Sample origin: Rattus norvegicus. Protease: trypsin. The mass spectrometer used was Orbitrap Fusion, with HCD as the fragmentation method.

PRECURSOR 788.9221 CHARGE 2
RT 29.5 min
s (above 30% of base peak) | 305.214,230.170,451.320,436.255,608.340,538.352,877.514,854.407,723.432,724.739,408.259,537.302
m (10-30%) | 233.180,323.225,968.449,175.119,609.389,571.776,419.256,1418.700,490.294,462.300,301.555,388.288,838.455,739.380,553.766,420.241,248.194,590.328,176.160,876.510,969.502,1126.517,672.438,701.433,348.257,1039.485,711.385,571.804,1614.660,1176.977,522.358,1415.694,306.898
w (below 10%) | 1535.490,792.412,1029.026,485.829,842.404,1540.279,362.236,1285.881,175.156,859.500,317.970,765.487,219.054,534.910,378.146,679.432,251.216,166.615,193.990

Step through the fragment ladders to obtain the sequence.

For the precursor at m/z 788.9221 in charge state 2+, the neutral mass is 1575.830 Da.

In the y series, reading runs from the C-terminus and begins at water plus a proton (19.018):
y1 451.320: +432.302 = K(+304.21)
y2 538.352: +87.032 = S
y3 609.389: +71.037 = A
y4 723.432: +114.043 = N
y5 838.455: +115.023 = D
y6 969.502: +131.047 = M
Last y -> MH+ (whole peptide): 607.33 = a gap that could be M(+15.99) + R, after taking off the terminal +304.21

Start at 1.007 (a proton) and follow the b series from the N-terminus:
b1 436.255: +435.248 = M with the terminal +304.21
b2 537.302: +101.047 = T
b3 608.340: +71.038 = A
b4 739.380: +131.040 = M
b5 854.407: +115.027 = D
b6 968.449: +114.042 = N
b7 1039.485: +71.036 = A
b8 1126.517: +87.032 = S
Last b -> MH+ - H2O (whole peptide): 432.31 = K(+304.21)

Sequence matched: (+304.21)-MTAMDNASK(+304.21) (theoretical mass 1575.825 Da).

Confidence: firm
Identified fragments: cleaved tag = 305.214, a1 = 408.259, b1 = 436.255, y1 = 451.320, b2 = 537.302, y2 = 538.352, b3-H2O = 590.328, b3 = 608.340, y3 = 609.389, a4 = 711.385, y4 = 723.432, b4 = 739.380, y5 = 838.455, b5 = 854.407, b6 = 968.449, y6 = 969.502, b7 = 1039.485, b8 = 1126.517